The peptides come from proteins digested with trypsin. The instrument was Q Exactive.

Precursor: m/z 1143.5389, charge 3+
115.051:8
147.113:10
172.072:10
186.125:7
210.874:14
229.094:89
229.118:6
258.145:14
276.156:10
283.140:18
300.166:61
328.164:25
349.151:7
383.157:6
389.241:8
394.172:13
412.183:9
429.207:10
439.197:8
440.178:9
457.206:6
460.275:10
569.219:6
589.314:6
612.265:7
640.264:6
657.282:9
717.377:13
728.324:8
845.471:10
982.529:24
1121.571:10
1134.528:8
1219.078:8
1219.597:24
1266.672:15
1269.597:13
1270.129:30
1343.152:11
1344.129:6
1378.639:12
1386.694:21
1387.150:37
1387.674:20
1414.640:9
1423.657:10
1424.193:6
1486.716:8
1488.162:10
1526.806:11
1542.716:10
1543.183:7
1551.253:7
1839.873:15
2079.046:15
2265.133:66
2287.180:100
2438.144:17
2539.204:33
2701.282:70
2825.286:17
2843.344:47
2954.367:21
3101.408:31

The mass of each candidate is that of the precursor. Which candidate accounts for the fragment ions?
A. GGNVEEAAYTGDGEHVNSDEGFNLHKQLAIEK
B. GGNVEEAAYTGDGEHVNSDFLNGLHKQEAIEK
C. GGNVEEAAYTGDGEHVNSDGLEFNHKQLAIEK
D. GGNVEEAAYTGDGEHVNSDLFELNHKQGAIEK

Chosen: B (GGNVEEAAYTGDGEHVNSDFLNGLHKQEAIEK).

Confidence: high, 99%
Ions assigned: 115.051 (b_2), 147.113 (y_1), 172.072 (int(GN)), 229.094 (b_3), 229.118 (int(VE)), 258.145 (y_2-18), 276.156 (y_2), 300.166 (a_4), 328.164 (b_4), 389.241 (y_3), 429.207 (a_5), 439.197 (b_5-18), 440.178 (b_5-17), 457.206 (b_5), 460.275 (y_4), 569.219 (b_6-17), 589.314 (y_5), 640.264 (b_7-17), 657.282 (b_7), 717.377 (y_6), 728.324 (b_8), 845.471 (y_7), 982.529 (y_8), 1219.078 (y_22(2+)), 1266.672 (y_11), 1269.597 (y_23(2+)), 1486.716 (y_27(2+)), 1526.806 (y_13), 1542.716 (y_28-17(2+)), 1551.253 (y_28(2+)), 2079.046 (y_18), 2265.133 (y_20), 2701.282 (y_24), 2843.344 (y_26), 2954.367 (y_27-18), 3101.408 (y_28)